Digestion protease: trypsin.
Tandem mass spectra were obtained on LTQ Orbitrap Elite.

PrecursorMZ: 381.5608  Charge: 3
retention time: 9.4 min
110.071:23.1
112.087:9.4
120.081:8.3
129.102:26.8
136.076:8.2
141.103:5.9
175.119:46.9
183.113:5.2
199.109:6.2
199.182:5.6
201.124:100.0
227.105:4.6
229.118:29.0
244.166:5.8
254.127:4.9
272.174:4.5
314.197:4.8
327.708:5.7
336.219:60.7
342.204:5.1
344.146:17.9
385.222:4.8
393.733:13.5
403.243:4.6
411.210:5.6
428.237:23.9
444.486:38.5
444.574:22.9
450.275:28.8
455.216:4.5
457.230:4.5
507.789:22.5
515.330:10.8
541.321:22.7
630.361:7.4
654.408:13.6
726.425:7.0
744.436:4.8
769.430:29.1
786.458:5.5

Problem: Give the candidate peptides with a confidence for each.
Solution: KDIDLLNRR 0.99

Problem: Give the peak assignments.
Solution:
mz,ion
201.124,internal-DI-CO
336.219,y5++
175.119,y1
769.430,y6-NH3
229.118,internal-DI
450.275,y7++
428.237,y3-NH3
541.321,y4-NH3
507.789,y8++
344.146,internal-DID
654.408,y5-NH3
393.733,y6++
112.087,imm(R-NH3)
327.708,y5-NH3++
786.458,y6
342.204,internal-IDL
314.197,y2-NH3
385.222,y6-NH3++
227.105,b2-NH3
455.216,b4-NH3
457.230,internal-DIDL

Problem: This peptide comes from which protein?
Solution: Cytochrome b-c1 complex subunit 2 mitochondrial (CLF_102609, G7Y880, Clonorchis sinensis), residues 189 to 197; it is shared, with other genes numbering 1.

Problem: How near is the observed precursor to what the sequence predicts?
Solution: The calculated m/z equals 381.5595; accordingly, the error equals +3.3 ppm.